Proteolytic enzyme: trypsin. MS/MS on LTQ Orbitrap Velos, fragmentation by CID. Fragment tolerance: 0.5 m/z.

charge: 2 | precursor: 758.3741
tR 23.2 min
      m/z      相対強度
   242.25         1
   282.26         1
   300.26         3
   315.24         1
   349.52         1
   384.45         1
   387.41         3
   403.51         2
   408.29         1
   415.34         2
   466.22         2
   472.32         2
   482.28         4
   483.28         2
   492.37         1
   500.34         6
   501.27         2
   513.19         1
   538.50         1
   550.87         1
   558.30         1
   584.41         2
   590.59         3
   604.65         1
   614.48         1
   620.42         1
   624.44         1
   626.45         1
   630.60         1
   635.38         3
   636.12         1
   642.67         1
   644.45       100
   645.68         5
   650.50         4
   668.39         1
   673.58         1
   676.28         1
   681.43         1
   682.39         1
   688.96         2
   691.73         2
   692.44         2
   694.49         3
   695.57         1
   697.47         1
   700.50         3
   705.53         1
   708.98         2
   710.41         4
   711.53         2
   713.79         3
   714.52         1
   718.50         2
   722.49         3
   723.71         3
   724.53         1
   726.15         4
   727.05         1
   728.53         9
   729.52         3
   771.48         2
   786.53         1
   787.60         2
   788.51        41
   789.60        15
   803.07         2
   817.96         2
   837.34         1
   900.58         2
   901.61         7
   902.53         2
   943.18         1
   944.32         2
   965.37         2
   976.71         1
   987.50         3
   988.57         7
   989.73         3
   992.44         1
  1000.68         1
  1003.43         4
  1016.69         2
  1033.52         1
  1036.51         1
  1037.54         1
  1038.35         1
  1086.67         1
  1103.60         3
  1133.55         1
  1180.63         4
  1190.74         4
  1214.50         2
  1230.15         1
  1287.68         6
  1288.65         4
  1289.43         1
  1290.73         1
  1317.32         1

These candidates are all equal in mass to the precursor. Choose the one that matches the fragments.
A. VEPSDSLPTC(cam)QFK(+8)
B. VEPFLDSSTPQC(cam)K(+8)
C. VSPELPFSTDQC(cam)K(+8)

Which one? A, VEPSDSLPTC(cam)QFK(+8).

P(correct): 0.99
Ions assigned: 500.34 is a5, 590.59 is y4, 635.38 is y11-H2O++, 644.45 is y11++, 708.98 is y12++, 710.41 is b7-H2O, 711.53 is b7-H2O 13C, 728.53 is b7, 729.52 is b7 13C, 788.51 is y6, 789.60 is y6 13C, 901.61 is y7, 902.53 is y7 13C, 988.57 is y8, 989.73 is y8 13C, 1103.60 is y9, 1190.74 is y10, 1287.68 is y11, 1288.65 is y11 13C